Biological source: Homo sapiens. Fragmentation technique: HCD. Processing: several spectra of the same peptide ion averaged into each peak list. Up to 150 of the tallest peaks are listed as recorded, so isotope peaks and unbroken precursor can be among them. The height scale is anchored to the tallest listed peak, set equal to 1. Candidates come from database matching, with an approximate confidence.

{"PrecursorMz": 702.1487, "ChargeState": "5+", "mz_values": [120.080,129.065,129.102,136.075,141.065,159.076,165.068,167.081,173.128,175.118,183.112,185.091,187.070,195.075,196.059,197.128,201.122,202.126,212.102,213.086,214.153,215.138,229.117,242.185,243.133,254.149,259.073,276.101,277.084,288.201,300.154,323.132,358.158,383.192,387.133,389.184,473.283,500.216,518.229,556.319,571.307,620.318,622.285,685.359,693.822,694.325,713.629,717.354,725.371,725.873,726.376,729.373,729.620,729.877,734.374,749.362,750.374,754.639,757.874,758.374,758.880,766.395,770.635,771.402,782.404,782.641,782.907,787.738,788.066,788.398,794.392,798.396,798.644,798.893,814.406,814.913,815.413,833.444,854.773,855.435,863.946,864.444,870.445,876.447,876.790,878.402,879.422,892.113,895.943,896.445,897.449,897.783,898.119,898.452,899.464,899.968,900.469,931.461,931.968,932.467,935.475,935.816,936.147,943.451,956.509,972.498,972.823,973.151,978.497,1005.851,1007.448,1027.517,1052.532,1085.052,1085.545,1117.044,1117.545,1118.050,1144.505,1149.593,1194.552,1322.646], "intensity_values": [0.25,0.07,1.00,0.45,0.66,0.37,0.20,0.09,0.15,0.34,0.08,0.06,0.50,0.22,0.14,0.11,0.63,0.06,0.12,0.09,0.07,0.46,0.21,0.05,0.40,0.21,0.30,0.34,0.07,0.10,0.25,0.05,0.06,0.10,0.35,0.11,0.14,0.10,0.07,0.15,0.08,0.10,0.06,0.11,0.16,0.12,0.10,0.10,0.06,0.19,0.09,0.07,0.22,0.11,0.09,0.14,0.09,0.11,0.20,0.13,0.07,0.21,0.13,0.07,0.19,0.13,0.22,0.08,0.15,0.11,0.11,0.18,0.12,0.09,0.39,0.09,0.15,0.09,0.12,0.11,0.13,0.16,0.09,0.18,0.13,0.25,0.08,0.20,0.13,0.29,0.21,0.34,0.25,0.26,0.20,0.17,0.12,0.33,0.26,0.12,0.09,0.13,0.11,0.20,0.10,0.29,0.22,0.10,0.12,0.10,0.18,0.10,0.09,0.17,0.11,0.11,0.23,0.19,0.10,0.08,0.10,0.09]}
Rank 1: ADLEM(+15.99)QIESLKEELAYLKKNHEEEM(+15.99)NALR (prob. 0.99)
Mods: oxidation on M5 and oxidation on M25; Chemical formula: C149H244N40O53S2; Theoretical neutral mass: 3505.7069 Da; Matched intensity: 41%; Protein match: Keratin, type I cytoskeletal 14 (KRT14, P02533); Taxon: Homo sapiens
Explained peaks: 136.075 is imm Y; 159.076 is a2; 175.118 is y1; 187.070 is b2; 288.201 is y2; 300.154 is b3; 358.158 is internal-DLE; 389.184 is internal-M(+15.99)QI; 473.283 is y4; 518.229 is internal-LEM(+15.99)Q; 556.319 is y5-CH4SO; 620.318 is y5; 685.359 is y6-CH4SO; 693.822 is y11++; 694.325 is y11++ 13C; 725.873 is y12-CH4SO++; 726.376 is y12-CH4SO++ 13C; 749.362 is y6; 750.374 is y6 13C; 757.874 is y12++; 758.374 is y12++ 13C; 758.880 is y12++ 13C2; 782.404 is y13-CH4SO++; 782.907 is y13-CH4SO++ 13C; 787.738 is y19+++; 788.066 is y19+++ 13C; 788.398 is y19+++ 13C2; 814.406 is y13++; 814.913 is y13++ 13C; 815.413 is y13++ 13C2; 863.946 is y14-CH4SO++; 864.444 is y14-CH4SO++ 13C; 878.402 is y7; 895.943 is y14++; 899.464 is y15-CH4SO++; 899.968 is y15-CH4SO++ 13C; 900.469 is y15-CH4SO++ 13C2; 931.461 is y15++; 931.968 is y15++ 13C; 932.467 is y15++ 13C2; 943.451 is y8-CH4SO; 1007.448 is y8; 1052.532 is y17++; 1085.052 is y18-CH4SO++; 1085.545 is y18-CH4SO++ 13C; 1117.044 is y18++; 1117.545 is y18++ 13C; 1118.050 is y18++ 13C2; 1144.505 is y9; 1194.552 is y10-CH4SO; 1322.646 is y11-CH4SO